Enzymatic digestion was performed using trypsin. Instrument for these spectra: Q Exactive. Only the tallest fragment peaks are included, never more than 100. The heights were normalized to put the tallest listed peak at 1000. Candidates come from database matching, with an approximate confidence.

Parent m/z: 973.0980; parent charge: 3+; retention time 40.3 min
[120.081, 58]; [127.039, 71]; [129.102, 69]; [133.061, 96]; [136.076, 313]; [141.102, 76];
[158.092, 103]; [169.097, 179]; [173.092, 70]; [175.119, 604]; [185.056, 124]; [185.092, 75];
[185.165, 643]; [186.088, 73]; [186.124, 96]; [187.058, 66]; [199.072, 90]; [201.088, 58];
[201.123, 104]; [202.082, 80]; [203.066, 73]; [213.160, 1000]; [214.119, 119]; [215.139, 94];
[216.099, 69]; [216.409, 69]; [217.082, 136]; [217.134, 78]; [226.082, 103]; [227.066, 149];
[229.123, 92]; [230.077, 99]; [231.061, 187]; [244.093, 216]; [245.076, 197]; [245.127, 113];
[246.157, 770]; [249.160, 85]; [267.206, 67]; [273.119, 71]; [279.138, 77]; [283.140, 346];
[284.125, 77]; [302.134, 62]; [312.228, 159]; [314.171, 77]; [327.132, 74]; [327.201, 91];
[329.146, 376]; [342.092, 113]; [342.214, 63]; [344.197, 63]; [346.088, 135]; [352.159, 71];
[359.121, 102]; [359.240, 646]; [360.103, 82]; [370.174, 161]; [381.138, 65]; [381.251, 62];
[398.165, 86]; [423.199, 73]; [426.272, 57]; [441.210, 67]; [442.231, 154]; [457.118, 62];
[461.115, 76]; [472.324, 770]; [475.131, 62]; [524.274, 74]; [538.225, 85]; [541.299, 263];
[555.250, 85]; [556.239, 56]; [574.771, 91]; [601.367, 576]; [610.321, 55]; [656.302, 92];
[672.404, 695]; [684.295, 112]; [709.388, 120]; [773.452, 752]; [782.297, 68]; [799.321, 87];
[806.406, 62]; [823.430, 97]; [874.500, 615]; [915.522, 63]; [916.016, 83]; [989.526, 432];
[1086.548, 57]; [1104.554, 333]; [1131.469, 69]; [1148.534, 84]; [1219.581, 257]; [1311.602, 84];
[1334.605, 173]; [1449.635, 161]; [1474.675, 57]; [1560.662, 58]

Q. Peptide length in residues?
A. A total of 27 residues.

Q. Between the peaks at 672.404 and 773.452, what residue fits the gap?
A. Peak-to-peak difference 101.048; matches threonine (T), residue mass 101.048.

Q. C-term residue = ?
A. Arginine (R)

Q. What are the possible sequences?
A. VLVNDPANSANEDEDDDDDTTAELLAR
P(correct): 99%

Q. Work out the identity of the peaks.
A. y1 at 175.12; y2 at 246.16; y3 at 359.24; y4 at 472.32; y5 at 601.37; y6 at 672.40; y7 at 773.45; y8 at 874.50; y9 at 989.53; y10 at 1104.55; y11 at 1219.58; y12 at 1334.61; y13 at 1449.64; b2 at 213.16; b3 at 312.23; b4 at 426.27; b5 at 541.30; b7 at 709.39; b8 at 823.43; y1-NH3 at 158.09; y3-NH3 at 342.21; y10-H2O at 1086.55; y14-H2O at 1560.66; y21-H2O^2 at 1131.47; b5-NH3 at 524.27; b8-NH3 at 806.41; a2 at 185.17; int PA-CO at 141.10; int PA at 169.10; int TA at 173.09; int AN at 186.09; int VN-CO at 186.12; int DT-H2O at 199.07; int AE at 201.09; int NS at 202.08; int DD-CO at 203.07; int VN at 214.12; int NE-CO at 216.10; int DT at 217.08; int NE-H2O at 226.08; int ED-H2O at 227.07; int ND at 230.08; int DD at 231.06; int NE at 244.09; int ED at 245.08; int ANS at 273.12; int PAN at 283.14; int DPA at 284.13; int TAE at 302.13; int AEL at 314.17; int NDP at 327.13; int LVN at 327.20; int VND at 329.15; int DED-H2O at 342.09; int DDD at 346.09; int NED at 359.12; int DED at 360.10; int PANS at 370.17; int NDPA at 398.17; int PANSA at 441.21; int LVND at 442.23; int DDDD at 461.12; int DEDD at 475.13; int PANSAN at 555.25

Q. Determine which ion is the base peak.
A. Ion: b2. m/z: 213.160. Corresponds to the first 2 residues (VL), charge 1+.